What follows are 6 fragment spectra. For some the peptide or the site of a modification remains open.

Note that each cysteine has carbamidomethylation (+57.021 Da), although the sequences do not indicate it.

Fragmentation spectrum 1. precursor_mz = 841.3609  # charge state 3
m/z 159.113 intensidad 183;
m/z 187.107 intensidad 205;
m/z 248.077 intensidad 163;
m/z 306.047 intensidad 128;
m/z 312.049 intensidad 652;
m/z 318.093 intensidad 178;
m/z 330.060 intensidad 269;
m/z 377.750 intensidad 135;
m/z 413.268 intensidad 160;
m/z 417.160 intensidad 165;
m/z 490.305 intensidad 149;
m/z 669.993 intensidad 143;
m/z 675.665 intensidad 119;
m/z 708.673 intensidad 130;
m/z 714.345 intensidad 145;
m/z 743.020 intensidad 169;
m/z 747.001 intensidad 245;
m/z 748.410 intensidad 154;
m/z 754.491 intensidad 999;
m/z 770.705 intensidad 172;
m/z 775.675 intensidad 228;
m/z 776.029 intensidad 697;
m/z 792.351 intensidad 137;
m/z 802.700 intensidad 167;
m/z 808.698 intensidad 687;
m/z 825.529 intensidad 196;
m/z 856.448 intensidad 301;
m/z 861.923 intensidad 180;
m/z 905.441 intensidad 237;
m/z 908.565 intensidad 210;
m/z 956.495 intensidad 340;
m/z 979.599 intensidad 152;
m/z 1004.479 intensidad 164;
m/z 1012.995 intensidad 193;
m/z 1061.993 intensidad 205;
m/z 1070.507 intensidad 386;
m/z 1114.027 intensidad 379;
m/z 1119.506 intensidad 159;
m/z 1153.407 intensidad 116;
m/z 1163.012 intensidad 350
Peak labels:
754.491: y6
377.750: y6++
825.529: y7
413.268: y7++
861.923: y15++
905.441: y16++
187.107: b2
417.160: b4
908.565: y8-H3PO4
979.599: y9-H3PO4
490.305: y9-H3PO4++
748.410: y14-H3PO4++
856.448: y16-H3PO4++
1004.479: y18-H3PO4++
1061.993: y19-H3PO4++
1119.506: y20-H3PO4++
1163.012: y21-H3PO4++
159.113: a2
808.698: precursor-H3PO4+++
318.093: int. SDD
Candidate: VSDDS(ph)ESESGDKEAT(ph)APLIQRK
Conf.: 95%
Runners-up: none

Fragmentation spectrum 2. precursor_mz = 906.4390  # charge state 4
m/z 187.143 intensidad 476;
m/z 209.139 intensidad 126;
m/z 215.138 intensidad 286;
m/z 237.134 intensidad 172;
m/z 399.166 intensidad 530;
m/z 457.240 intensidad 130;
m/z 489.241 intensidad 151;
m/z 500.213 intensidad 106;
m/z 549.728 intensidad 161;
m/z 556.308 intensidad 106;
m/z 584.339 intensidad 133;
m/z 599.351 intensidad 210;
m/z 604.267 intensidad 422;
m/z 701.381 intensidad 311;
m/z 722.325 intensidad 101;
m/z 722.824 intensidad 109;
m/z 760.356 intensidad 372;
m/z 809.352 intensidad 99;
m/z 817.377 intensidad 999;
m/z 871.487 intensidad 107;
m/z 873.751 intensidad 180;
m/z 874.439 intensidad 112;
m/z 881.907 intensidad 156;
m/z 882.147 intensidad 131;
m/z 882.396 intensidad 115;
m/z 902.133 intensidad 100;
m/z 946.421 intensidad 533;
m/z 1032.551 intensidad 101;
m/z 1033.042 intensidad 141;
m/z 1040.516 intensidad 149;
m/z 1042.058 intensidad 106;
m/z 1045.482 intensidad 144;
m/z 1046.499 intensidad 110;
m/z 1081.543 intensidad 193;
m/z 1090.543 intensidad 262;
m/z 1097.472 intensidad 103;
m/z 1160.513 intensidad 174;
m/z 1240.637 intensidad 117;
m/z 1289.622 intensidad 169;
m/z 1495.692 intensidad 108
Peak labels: no ion series assigned
Candidate: no confident match

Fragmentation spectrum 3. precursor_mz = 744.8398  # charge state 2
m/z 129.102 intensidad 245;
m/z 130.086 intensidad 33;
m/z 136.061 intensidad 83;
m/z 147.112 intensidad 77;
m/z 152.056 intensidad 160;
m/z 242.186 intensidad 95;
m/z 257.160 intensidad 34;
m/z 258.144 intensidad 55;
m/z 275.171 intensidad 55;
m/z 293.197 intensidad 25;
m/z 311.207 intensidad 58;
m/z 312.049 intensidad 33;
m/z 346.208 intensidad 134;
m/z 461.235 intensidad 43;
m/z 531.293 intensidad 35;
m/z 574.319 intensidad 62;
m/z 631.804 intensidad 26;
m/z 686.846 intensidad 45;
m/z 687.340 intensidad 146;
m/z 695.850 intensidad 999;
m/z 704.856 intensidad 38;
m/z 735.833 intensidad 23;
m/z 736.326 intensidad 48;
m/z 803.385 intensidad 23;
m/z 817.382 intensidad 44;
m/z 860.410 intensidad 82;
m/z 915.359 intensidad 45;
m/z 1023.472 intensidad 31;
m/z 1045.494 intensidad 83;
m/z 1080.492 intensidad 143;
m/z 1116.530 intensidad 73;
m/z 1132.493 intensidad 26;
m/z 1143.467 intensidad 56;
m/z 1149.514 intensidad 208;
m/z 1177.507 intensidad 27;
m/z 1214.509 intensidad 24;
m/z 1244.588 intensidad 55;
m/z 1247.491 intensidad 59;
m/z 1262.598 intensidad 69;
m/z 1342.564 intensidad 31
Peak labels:
147.112: y1
275.171: y2
346.208: y3
461.235: y4
574.319: y5
803.385: y7
860.410: y8
1023.472: y9
1080.492: y10
1247.491: y11
242.186: b2
915.359: b8
1143.467: b10
1214.509: b11
1342.564: b12
129.102: y1-H2O
130.086: y1-NH3
257.160: y2-H2O
258.144: y2-NH3
1149.514: y11-H3PO4
1262.598: y12-H3PO4
631.804: y12-H3PO4++
311.207: b3-H3PO4
531.293: b5-H3PO4
817.382: b8-H3PO4
1045.494: b10-H3PO4
1116.530: b11-H3PO4
1244.588: b12-H3PO4
695.850: precursor-H3PO4++
735.833: precursor-H2O++
736.326: precursor-NH3++
Candidate: KIS(ph)GYGNDLDAQK
Conf.: 99%
Runners-up: none

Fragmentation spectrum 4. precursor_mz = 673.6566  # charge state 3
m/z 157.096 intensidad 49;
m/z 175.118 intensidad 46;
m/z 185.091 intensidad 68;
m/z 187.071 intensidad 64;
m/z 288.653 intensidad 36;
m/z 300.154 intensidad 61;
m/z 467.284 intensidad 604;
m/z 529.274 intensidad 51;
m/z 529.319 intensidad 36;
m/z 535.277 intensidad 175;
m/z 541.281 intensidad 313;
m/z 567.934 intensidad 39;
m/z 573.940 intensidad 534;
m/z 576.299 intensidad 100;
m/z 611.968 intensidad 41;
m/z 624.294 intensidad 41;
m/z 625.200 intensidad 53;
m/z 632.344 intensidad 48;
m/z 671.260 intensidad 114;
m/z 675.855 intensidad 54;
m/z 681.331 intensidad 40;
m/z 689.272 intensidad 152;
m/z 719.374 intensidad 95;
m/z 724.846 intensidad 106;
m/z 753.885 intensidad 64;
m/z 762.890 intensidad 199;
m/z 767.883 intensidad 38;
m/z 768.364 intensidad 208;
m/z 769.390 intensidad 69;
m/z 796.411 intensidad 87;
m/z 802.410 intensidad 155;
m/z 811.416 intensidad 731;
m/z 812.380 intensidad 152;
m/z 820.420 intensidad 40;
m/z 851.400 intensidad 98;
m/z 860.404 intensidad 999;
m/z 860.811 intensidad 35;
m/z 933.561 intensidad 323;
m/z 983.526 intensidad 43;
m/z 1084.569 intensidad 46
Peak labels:
175.118: y1
529.319: y4
933.561: y8
467.284: y8++
681.331: y12++
724.846: y13++
768.364: y14++
860.404: y16++
573.940: y16+++
187.071: b2
300.154: b3
632.344: y12-H3PO4++
675.855: y13-H3PO4++
719.374: y14-H3PO4++
762.890: y15-H3PO4++
811.416: y16-H3PO4++
851.400: y16-H2O++
157.096: int. PS-CO
185.091: int. PS
Candidate: ADIPSSSSSSS(ph)PPPLPTRR
Conf.: 50%
Runners-up: ADIPSSSS(ph)SSSPPPLPTRR (prob. 20%); ADIPSSSSS(ph)SSPPPLPTRR (prob. 15%); ADIPSSSSSS(ph)SPPPLPTRR (prob. 10%)
Positional isomers that this scan does not fully resolve.

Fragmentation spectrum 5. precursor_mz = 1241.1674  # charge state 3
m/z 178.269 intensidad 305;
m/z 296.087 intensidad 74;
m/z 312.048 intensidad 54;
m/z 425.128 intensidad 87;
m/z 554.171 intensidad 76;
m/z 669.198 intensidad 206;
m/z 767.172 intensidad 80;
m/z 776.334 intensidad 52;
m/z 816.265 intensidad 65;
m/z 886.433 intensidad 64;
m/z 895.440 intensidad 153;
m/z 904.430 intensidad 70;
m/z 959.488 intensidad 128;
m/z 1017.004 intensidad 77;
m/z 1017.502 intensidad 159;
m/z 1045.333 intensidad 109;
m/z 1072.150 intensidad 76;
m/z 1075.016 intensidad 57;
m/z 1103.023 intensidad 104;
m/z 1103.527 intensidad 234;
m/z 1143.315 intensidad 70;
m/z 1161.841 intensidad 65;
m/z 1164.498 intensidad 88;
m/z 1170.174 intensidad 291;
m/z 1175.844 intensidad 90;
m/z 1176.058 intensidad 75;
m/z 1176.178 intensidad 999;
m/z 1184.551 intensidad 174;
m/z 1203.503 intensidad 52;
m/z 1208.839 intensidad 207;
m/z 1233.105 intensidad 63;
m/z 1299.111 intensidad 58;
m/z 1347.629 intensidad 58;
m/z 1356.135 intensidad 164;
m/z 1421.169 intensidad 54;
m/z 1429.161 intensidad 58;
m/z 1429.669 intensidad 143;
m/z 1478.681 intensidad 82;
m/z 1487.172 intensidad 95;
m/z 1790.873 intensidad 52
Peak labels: no ion series assigned
Candidate: no peptide assigned

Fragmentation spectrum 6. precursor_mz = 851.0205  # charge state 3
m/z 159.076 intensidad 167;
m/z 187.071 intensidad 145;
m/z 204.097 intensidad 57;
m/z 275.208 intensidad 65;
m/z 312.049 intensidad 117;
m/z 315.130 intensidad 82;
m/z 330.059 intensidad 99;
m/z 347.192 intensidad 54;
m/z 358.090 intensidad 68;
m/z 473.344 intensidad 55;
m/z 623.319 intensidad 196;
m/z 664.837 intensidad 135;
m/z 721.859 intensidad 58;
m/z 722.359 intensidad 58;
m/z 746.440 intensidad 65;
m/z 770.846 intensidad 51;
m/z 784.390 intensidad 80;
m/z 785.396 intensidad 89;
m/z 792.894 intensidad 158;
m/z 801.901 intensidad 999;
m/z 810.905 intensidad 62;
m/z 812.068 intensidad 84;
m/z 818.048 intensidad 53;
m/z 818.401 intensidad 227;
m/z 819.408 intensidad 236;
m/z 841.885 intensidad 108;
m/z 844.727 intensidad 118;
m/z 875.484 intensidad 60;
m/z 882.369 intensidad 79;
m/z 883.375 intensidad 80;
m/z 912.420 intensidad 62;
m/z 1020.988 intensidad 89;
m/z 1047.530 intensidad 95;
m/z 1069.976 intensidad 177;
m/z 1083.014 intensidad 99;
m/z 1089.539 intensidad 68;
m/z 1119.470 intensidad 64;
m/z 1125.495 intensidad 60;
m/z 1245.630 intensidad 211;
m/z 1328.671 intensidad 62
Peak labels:
275.208: y2
473.344: y4
746.440: y7
875.484: y8
1047.530: y10
1245.630: y12
623.319: y12++
770.846: y14++
187.071: b2
315.130: b3
1328.671: y13-H3PO4
664.837: y13-H3PO4++
721.859: y14-H3PO4++
912.420: y17-H3PO4++
1069.976: y20-H3PO4++
159.076: a2
722.359: y14-H3PO4++ isotope
Candidate: DAQGEES(ph)TINT(ph)PTGDESGEVVKK
Conf.: 80%
Runners-up: DAQGEEST(ph)INT(ph)PTGDESGEVVKK (prob. 20%)
Positional isomers that this scan does not fully resolve.

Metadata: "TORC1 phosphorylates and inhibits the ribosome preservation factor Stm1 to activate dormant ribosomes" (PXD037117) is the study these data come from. The study's record names Saccharomyces cerevisiae and Homo sapiens. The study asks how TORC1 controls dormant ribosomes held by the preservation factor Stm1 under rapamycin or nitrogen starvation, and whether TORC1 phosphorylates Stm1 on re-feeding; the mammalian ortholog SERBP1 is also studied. Sample conditions: extract: phosphopeptides (Fe(III)-IMAC enrichment). Instrument: Orbitrap Fusion Lumos.